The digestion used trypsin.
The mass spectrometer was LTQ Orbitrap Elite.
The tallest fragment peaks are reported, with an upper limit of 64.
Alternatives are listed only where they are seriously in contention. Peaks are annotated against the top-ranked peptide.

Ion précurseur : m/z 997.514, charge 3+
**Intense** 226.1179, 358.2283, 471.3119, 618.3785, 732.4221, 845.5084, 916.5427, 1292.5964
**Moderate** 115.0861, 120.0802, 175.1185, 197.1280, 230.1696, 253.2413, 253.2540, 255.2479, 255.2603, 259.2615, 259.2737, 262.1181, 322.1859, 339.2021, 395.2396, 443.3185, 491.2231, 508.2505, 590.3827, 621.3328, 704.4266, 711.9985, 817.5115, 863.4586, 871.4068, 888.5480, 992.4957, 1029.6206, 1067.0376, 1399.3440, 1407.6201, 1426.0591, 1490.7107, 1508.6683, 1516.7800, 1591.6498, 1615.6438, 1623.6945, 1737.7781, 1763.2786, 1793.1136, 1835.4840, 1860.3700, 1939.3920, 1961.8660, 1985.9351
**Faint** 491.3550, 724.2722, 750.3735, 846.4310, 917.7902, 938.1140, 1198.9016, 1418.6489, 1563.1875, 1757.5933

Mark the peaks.
175.1185  y1 +R
322.1859  y2 +F
226.1179  y3(2+) +E
508.2505  y4 +G
621.3328  y5 +I
750.3735  y6 +E
863.4586  y7 +L
992.4957  y8 +E
1292.5964  y11 +GNE
1407.6201  y12 +N[Deamidated]
1508.6683  y13 +T
1623.6945  y14 +D
358.2283  b1 +[TMT6plex]-Q
471.3119  b2 +I
618.3785  b3 +F
732.4221  b4 +N
845.5084  b5 +L
916.5427  b6 +A
1029.6206  b7 +I
491.2231  y4-17
846.4310  y7-17
443.3185  a2
590.3827  a3
704.4266  a4
817.5115  a5
888.5480  a6
262.1181  int(FN)
339.2021  int(IPQ)
120.0802  F immonium
230.1696  whole tag

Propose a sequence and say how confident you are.
1) [TMT6plex]-QIFNLAIPQIDTN[Deamidated]GNEELEIGEFR 0.98

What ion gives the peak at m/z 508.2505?
That peak, m/z 508.2505, is y4: the last 4 residues (GEFR), charge 1+.

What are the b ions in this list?
b1, b2, b3, b4, b5, b6 and b7.

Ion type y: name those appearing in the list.
y1, y2, y3, y4, y5, y6, y7, y8, y11, y12, y13 and y14.

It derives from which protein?
EF-hand domain-containing protein (MGAL_10B011528, A0A8B6BJ02), residues 92 to 115; it is shared, with other genes numbering 1.